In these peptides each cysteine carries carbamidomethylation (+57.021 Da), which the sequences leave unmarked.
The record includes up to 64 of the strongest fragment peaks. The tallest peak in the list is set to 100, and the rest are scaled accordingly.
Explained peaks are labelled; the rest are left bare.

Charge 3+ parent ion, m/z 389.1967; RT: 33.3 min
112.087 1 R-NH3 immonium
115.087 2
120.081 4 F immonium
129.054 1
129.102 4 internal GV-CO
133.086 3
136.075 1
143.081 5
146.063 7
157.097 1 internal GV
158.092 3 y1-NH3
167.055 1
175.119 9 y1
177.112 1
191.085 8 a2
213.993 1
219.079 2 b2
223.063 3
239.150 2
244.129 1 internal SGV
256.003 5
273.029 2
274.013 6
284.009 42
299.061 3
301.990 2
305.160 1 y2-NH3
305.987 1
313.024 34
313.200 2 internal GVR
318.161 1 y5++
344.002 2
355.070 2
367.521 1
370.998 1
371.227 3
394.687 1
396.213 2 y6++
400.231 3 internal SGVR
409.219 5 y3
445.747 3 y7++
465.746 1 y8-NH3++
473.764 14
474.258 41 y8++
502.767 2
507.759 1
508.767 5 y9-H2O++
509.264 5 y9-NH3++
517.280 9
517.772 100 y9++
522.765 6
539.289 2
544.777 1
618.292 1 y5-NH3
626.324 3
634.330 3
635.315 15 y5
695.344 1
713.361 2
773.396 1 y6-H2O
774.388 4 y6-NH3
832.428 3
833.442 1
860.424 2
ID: MSGVRPQ(deam)SFR, confident, 99%
Calculated mass: 1164.5710 Da | Precursor error: -2.3 ppm | Matched intensity: 55% | Source protein: Prolyl 3-hydroxylase 3 (P3H3, Q8IVL6) | Taxon: Homo sapiens | Neutral mass: 1164.568 Da | Order not fixed by the main ion series: P6-Q7, S8-F9

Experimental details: Origin (species): Homo sapiens. Cleavage enzyme: trypsin. Fragmentation: HCD.